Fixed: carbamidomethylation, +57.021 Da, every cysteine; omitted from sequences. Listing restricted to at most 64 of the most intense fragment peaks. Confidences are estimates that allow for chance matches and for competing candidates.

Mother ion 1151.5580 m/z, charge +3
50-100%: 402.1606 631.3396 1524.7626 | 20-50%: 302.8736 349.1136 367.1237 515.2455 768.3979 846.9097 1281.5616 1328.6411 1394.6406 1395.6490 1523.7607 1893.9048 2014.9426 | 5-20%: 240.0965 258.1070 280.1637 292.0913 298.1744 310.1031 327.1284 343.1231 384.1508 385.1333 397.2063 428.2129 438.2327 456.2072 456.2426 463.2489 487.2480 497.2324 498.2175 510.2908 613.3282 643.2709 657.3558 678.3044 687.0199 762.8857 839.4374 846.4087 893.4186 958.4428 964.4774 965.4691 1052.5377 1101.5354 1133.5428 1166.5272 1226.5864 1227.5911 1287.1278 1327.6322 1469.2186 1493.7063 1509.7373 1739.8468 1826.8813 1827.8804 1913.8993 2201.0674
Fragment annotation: none made
Suggested sequence: none found
Measured neutral mass: 3451.652 Da

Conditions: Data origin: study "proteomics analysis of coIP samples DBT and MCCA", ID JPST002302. The origin of the sample is Mus musculus. The sample: genotype: wild type; treatment: anti-DBT antibody pull-down. The sample was digested using trypsin. Tandem mass spectra were obtained on Q Exactive by means of HCD fragmentation.